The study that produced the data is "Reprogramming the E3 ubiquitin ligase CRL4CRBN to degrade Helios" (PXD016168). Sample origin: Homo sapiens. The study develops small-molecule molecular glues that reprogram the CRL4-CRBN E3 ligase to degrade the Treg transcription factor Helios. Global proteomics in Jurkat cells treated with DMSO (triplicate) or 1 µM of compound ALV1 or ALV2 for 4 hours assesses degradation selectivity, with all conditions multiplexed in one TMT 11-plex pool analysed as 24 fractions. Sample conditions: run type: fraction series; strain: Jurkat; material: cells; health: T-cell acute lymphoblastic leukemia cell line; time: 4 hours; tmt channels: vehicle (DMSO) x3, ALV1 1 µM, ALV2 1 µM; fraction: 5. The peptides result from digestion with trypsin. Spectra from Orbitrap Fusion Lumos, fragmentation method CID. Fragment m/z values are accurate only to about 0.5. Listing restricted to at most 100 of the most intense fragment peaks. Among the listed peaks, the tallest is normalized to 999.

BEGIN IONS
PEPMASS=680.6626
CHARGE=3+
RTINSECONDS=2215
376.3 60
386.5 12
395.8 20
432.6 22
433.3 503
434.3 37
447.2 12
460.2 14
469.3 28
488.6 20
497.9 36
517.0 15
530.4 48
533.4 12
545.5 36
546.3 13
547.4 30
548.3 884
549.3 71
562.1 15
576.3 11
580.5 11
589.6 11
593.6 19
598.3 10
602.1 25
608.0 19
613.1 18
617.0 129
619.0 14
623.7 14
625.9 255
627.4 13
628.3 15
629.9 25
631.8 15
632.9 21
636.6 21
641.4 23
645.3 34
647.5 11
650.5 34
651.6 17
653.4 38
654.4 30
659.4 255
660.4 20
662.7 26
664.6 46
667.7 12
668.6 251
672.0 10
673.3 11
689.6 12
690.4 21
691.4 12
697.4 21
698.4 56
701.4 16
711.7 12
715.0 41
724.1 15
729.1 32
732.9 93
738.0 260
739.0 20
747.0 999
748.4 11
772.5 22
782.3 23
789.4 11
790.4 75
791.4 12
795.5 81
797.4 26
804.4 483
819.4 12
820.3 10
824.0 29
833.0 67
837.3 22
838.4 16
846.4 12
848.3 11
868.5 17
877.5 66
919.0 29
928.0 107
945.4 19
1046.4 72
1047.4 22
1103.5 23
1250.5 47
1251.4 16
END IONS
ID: GQTC[Carbamidomethyl]VVHYTGM[Oxidation]LEDGK[TMT6plex]
Estimated confidence: very strong, 99%
Monoisotopic mass: 2038.9655 Da; Precursor error: +0.2 ppm; Share of listed intensity explained: 77%; Bonds covered: 11 of 15; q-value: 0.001; Protein match: Peptidyl-prolyl cis-trans isomerase FKBP1A (FKBP1A, P62942); Protein positions: 20-35; Measured neutral mass: 2038.966 Da; Residues the ladder does not order: G1-Q2, Y8-T9, L12-E13
Marked peaks:
b_13++	747.0
y_3+	548.3
y_2+	433.3
b_14++	804.4
b_13-H2O++	738.0
b_11++	625.9
y_4-H2O+	659.4
b_11-H2O++	617.0
y_14++	928.0
b_14-H2O++	795.5
y_5+	790.4
b_9+	1046.4
y_3+ M+1	549.3
b_15++	833.0
y_13++	877.5
y_1+	376.3
y_10++	698.4
y_3-H2O+	530.4
b_11+	1250.5
y_2+ M+1	434.3
b_6+	645.3
y_6++	469.3
y_12++	797.4
y_9++	629.9
b_10+	1103.5
b_7+	782.3
y_5-H2O+	772.5
b_9+ M+1	1047.4
y_5++	395.8
y_4-H2O+ M+1	660.4
b_11+ M+1	1251.4
y_5+ M+1	791.4